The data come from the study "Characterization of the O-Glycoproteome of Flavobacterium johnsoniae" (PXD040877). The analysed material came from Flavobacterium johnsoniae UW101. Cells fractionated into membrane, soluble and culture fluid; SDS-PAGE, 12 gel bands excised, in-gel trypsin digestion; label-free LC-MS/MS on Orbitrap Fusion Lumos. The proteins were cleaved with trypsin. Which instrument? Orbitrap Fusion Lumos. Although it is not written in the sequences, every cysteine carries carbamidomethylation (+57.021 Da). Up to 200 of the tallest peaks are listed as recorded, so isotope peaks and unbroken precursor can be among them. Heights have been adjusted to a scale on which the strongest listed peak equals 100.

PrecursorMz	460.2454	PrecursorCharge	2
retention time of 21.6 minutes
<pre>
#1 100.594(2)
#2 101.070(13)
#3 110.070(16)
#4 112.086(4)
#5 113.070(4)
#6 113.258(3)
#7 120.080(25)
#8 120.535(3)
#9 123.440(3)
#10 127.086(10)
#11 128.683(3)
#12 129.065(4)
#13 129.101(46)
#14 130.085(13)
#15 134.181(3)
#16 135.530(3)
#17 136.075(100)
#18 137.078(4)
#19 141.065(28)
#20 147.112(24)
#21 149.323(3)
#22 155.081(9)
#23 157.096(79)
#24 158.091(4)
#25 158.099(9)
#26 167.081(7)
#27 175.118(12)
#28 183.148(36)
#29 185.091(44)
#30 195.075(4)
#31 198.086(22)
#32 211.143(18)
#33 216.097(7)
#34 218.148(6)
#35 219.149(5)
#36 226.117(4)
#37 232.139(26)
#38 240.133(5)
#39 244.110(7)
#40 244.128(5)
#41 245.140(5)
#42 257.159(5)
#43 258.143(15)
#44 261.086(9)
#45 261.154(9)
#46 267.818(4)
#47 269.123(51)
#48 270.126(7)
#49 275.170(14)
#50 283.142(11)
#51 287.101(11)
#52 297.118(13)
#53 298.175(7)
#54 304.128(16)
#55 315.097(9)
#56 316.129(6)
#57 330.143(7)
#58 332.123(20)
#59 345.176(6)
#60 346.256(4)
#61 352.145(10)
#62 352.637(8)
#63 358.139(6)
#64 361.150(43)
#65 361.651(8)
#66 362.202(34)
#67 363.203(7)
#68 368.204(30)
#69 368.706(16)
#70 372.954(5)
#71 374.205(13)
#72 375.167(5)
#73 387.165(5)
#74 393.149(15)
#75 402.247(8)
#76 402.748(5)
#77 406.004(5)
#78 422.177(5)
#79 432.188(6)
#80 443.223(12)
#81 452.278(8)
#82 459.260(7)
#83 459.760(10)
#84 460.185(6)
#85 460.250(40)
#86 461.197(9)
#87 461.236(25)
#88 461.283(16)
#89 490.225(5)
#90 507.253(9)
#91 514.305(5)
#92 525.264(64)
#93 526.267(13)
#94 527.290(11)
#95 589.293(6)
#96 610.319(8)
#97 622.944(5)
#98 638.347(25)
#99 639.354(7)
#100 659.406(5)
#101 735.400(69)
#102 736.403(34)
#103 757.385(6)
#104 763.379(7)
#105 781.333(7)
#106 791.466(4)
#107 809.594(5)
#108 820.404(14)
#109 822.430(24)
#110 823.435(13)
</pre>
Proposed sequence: PSPIYSQK
Conf.: very strong
PTMs: none
Molecular formula: C42H66N10O13
Calculated monoisotopic mass: 918.4811 Da
Mass error: -5.3 ppm
Intensity explained: 55%
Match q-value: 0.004
Protein: 3-hydroxyacyl-CoA dehydrogenase, NAD-binding (Fjoh_4753, A5FAL7)
Protein positions: 74-81
Species: Flavobacterium johnsoniae
Peaks accounted for: 101.07 imm Q, 129.10 y1-H2O, 130.09 y1-NH3, 136.08 imm Y, 137.08 imm Y M+1, 147.11 y1, 157.10 a2, 158.10 a2 M+1, 167.08 b2-H2O, 183.15 internal PI-CO, 185.09 b2, 198.09 internal SQ-H2O, 211.14 internal PI, 216.10 internal SQ, 257.16 y2-H2O, 258.14 y2-NH3, 275.17 y2, 298.18 internal SPI, 345.18 y3-NH3, 362.20 y3, 363.20 y3 M+1, 368.20 y6++, 368.71 y6++ M+1, 374.21 internal PIY, 461.24 internal SPIY, 507.25 y4-H2O, 525.26 y4, 526.27 y4 M+1, 589.29 internal PIYSQ, 638.35 y5, 639.35 y5 M+1, 735.40 y6, 736.40 y6 M+1, 822.43 y7, 823.44 y7 M+1